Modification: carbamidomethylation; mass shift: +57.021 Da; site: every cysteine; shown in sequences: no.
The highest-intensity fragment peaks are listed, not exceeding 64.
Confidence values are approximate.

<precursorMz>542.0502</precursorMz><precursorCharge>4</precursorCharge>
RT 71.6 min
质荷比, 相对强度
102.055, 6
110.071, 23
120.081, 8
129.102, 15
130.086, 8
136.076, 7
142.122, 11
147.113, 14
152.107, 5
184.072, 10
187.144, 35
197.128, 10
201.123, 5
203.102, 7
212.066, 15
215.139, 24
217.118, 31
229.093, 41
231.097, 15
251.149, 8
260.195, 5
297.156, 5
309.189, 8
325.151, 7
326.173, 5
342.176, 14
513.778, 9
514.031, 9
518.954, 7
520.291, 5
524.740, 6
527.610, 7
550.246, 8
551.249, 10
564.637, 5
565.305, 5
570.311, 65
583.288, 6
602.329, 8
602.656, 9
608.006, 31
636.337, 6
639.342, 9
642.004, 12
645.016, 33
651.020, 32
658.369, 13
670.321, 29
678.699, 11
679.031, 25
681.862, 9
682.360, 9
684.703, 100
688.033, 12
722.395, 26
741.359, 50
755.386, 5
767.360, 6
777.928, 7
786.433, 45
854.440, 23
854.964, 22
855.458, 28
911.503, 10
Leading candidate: LTELHQQTIRQAENRLSK
Estimated probability: 0.99
Modified residues: none
Formula: C91H157N31O30
Error: +0.2 ppm
Cleavages seen: 8 of 17
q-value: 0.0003
Protein match: Nesprin-1 (SYNE1, Q8NF91)
Position in protein: 5504-5521
Species: Homo sapiens
Stretches of unproven order: T8-E13, N14-S17
Fragment annotation:
mz,ion
147.113,y1+
309.189,y5++
658.369,y11++
786.433,y13++
854.964,y14++
570.311,y14+++
911.503,y15++
608.006,y15+++
651.020,y16+++
684.703,y17+++
513.778,y17++++
215.139,b2+
129.102,y1-H2O+
130.086,y1-NH3+
217.118,y2-NH3+
197.128,b2-H2O+
326.173,b3-H2O+
602.329,b10-NH3++
187.144,a2+
722.395,precursor+++
201.123,int(LS)
203.102,int(TE-CO)
231.097,int(TE)
251.149,int(LH)
102.055,imm(E)
110.071,imm(H)
514.031,y17++++ iso1
855.458,y14++ iso1
Probably mixed in: NNLASCYLK [z=2] - b2+ 229.093, y2+ 260.195, b3+ 342.176, y4+ 583.288, y5+ 670.321, y6+ 741.359, y7+ 854.440

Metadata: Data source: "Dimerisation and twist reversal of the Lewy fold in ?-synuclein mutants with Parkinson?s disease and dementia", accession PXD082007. The sample material stems from Homo sapiens. Recorded for this sample: material: brain; extract: sarkosyl-insoluble fraction; method: label-free LC-MS/MS, Q Exactive Plus. Protein cleavage by trypsin. Spectra were acquired by HCD fragmentation.